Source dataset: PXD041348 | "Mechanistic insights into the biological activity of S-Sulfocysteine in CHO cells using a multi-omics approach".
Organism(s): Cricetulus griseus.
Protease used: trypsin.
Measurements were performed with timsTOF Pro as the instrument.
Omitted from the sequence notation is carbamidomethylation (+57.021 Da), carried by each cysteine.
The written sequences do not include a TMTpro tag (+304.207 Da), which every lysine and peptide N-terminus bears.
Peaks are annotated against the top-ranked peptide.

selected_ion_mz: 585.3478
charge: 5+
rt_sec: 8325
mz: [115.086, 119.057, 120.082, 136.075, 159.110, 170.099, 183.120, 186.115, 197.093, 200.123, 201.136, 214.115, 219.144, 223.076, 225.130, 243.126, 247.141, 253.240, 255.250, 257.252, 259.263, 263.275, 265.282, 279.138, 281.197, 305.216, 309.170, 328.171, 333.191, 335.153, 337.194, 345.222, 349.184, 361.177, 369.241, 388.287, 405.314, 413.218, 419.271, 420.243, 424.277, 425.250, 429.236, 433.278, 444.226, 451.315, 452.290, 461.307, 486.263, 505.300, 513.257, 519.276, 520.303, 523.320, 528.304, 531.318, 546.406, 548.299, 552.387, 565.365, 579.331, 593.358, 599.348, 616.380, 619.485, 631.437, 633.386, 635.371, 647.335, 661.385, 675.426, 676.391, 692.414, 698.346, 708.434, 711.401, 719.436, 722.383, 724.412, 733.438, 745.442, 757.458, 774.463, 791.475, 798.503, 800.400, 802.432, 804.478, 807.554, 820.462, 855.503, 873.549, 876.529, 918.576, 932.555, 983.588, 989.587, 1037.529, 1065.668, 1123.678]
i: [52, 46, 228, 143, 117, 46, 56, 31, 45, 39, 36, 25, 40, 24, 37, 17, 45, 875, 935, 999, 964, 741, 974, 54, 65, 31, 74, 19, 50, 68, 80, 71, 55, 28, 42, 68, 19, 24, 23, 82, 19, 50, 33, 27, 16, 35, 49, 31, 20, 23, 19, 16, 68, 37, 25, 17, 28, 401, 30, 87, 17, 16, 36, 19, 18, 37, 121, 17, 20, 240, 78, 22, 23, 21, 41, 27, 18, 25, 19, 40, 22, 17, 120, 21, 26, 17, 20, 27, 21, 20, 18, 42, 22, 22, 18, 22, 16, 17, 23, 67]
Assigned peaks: y1 at 451.315 | y2 at 565.365 | y9^2 at 855.503 | b1 at 420.243 | b2 at 548.299 | b3 at 661.385 | b4 at 774.463 | b5 at 873.549 | y3-NH3 at 676.391 | a2 at 520.303 | a3 at 633.386 | whole tag at 305.216
First choice: DQLIVNLLKEEQTPQNK 90%
PTMs: only the fixed ones
Formula: C111[13C]21H223N27[15N]6O39
Monoisotopic mass: 2921.7008 Da
Error: +0.6 ppm
Intensity explained: 13%
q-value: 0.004
Observed mass: 2921.703 Da
Order not fixed by the main ion series: N6-L8, K9-Q15